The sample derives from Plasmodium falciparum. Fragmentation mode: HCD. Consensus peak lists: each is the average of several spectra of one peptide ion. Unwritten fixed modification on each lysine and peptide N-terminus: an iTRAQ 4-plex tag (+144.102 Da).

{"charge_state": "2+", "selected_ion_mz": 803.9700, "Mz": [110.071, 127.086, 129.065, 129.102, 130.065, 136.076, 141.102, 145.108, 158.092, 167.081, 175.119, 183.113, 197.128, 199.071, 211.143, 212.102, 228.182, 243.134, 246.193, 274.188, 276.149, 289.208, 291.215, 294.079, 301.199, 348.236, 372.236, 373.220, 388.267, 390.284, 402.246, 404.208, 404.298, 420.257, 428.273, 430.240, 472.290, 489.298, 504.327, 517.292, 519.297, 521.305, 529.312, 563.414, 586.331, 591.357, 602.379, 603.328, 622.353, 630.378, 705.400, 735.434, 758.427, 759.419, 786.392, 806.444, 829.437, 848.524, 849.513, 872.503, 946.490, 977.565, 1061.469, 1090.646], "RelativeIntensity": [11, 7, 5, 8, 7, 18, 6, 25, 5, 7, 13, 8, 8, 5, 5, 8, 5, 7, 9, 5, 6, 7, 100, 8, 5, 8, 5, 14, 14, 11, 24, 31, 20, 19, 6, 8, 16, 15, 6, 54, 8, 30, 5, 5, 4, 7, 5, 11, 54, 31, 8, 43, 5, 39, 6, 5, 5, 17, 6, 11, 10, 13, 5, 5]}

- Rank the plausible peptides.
  MQLLEIITTEK
How sure: 99%
Runners-up: none found

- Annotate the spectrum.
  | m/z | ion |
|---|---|
| 145.108 | whole tag |
| 243.134 | internal-LE |
| 274.188 | y1-NH3 |
| 276.149 | b1 |
| 291.215 | y1 |
| 402.246 | y2-H2O |
| 404.208 | b2 |
| 420.257 | y2 |
| 517.292 | b3 |
| 521.305 | y3 |
| 602.379 | a4 |
| 622.353 | y4 |
| 630.378 | b4 |
| 735.434 | y5 |
| 759.419 | b5 |
| 848.524 | y6 |
| 849.513 | y6 isotope |
| 872.503 | b6 |
| 977.565 | y7 |
| 1090.646 | y8 |

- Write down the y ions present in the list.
  y1, y2, y3, y4, y5, y6, y7 and y8.

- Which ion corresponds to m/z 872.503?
  The peak at m/z 872.503 is b6: the first 6 residues (MQLLEI), charge 1+.

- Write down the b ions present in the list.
  b1, b2, b3, b4, b5 and b6.